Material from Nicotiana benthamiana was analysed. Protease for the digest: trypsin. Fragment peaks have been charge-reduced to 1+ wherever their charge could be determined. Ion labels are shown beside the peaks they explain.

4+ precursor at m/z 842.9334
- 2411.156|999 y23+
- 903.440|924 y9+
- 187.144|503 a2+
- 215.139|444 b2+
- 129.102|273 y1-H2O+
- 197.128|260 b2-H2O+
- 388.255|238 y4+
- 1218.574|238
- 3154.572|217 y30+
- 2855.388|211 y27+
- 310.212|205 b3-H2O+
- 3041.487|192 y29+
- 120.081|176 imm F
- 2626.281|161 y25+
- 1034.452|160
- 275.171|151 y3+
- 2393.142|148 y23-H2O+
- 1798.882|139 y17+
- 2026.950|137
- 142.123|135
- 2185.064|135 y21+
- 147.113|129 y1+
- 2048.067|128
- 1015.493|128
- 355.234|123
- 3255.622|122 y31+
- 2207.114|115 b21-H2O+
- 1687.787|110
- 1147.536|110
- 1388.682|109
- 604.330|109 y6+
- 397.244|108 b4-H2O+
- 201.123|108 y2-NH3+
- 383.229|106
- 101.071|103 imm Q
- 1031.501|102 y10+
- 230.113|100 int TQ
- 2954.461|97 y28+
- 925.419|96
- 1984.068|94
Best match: ITLSVTQSKPETGEVIGVFESIQPSDTDLGAK + a sodium ion in place of a proton (+21.982 Da) (site open)
Chance of being right: 0.40
Also possible: n/a